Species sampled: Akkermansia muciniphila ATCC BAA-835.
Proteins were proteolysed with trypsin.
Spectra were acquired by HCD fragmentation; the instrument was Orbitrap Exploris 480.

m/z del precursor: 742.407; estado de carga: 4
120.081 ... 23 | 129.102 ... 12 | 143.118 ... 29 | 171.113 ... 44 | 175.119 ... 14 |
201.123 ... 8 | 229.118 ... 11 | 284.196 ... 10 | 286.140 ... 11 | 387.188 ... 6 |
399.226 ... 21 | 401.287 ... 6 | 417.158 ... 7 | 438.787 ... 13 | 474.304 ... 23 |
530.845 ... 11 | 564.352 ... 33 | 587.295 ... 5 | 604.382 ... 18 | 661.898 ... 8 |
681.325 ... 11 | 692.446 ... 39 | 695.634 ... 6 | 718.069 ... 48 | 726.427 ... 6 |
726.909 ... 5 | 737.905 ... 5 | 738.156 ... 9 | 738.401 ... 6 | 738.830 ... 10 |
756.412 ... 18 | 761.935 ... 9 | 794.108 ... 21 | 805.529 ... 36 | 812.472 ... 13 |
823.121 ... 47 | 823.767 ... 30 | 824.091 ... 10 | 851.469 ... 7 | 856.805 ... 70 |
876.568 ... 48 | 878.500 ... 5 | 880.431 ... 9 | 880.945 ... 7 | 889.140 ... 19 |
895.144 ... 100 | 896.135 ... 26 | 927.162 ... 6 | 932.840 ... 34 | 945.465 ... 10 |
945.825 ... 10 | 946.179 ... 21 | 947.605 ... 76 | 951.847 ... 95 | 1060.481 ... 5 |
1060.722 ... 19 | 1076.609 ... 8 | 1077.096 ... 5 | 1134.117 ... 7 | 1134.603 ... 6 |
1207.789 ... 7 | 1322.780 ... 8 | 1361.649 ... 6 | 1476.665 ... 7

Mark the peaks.
175.119 -> y1, 401.287 -> y3, 564.352 -> y4, 692.446 -> y5, 805.529 -> y6, 876.568 -> y7, 438.787 -> y7^2, 947.605 -> y8, 474.304 -> y8^2, 530.845 -> y9^2, 604.382 -> y10^2, 1322.780 -> y11, 661.898 -> y11^2, 761.935 -> y13^2, 1076.609 -> y18^2, 718.069 -> y18^3, 1134.117 -> y19^2, 756.412 -> y19^3, 794.108 -> y20^3, 823.121 -> y21^3, 856.805 -> y22^3, 895.144 -> y23^3, 932.840 -> y24^3, 951.847 -> y25^3, 171.113 -> b2, 284.196 -> b3, 399.226 -> b4, 880.431 -> b16^2, 143.118 -> a2, 737.905 -> parent-H2O^4, 738.156 -> parent-NH3^4, 201.123 -> SL internal, 229.118 -> LD internal, 286.140 -> GLD internal, 387.188 -> GLDT internal, 120.081 -> immonium F, 738.401 -> parent-NH3^4 iso1

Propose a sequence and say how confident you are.
LGLDTSLDQRLMTAEDFLAALKYLLR
Estimated confidence: 99%

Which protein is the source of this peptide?
DNA-directed RNA polymerase subunit beta (rpoB, B2UQY2), residues 341 to 366.

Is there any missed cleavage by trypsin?
The number of missed sites is 2: after R10 and K22.

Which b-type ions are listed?
b2, b3, b4 and b16.